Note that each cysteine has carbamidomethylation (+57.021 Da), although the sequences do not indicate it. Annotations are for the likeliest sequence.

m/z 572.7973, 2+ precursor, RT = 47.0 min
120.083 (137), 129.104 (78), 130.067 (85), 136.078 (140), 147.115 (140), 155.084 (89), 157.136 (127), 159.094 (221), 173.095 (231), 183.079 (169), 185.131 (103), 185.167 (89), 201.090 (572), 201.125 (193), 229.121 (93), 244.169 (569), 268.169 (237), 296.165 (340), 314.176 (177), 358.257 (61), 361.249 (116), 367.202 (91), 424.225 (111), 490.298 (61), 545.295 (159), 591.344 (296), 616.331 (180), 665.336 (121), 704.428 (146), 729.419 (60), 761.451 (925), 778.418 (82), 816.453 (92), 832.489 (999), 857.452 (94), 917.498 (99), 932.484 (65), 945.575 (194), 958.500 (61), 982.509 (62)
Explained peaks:
136.078 immonium Y
147.115 y1
159.094 immonium W
857.452 y7
958.500 y8
Top candidate: WTTYTTLMK
Match probability: 90%
Modified residues: none; Chemical formula: C53H81N11O15S; Matched intensity: 8%; Backbone bonds with an ion: 3 of 8; Protein: ATP-dependent helicase/nuclease subunit A (addA, A0A291KE63); Residues: 974-982; Residues the ladder does not order: T3-M8

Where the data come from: Experimental condition: material: bacterial cells; medium: meat simulation medium; time: exponential growth phase. Proteolytic enzyme: trypsin. The peptide ions were fragmented by HCD; the mass spectrometer was Q Exactive HF-X.